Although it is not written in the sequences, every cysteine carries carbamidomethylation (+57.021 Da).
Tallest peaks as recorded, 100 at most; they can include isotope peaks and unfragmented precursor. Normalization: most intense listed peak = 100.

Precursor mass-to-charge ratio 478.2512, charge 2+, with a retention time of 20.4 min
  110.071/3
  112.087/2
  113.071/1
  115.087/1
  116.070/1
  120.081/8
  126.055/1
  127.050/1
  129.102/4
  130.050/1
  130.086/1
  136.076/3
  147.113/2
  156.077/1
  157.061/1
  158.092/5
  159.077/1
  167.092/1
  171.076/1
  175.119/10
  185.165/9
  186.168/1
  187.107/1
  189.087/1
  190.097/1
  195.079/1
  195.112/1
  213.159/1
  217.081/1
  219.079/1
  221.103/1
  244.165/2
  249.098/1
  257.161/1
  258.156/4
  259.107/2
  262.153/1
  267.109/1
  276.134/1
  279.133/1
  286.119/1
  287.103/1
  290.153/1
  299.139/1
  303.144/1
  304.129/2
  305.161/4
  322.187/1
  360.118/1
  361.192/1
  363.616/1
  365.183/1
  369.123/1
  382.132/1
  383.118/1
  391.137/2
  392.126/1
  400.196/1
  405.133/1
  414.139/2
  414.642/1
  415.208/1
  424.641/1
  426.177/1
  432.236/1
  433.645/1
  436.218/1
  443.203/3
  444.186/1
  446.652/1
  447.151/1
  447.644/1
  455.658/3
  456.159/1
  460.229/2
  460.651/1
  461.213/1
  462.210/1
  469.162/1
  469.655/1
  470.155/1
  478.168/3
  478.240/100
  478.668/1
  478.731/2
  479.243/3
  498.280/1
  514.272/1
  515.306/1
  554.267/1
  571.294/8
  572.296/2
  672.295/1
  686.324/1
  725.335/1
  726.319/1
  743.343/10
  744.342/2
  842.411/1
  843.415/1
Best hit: LVGDGPQNR (0.99)
Precursor mass error: -0.5 ppm; Intensity explained: 22%; Bond coverage: 6 of 8; Protein match: Endoplasmic reticulum junction formation protein lunapark (LNPK, F6RBJ1); Taxon: Bos taurus; Stretches of unproven order: P6-N8
Fragment ions:
y1 175.12
y4 514.27
y5 571.29
y6 686.32
y7 743.34
y8 842.41
b2 213.16
y1-NH3 158.09
y3-NH3 400.20
y5-NH3 554.27
y7-H2O 725.34
y7-NH3 726.32
a2 185.17
immonium R-NH3 112.09
a2 M+1 186.17
y5 M+1 572.30
y7 M+1 744.34
y8 M+1 843.42

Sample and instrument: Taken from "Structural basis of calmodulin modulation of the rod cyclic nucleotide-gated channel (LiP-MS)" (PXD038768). The sample was prepared from Bos taurus. The sample: material: rod outer segment membranes. Protein digestion was performed with trypsin. Spectra from Orbitrap Exploris 480, fragmentation method HCD.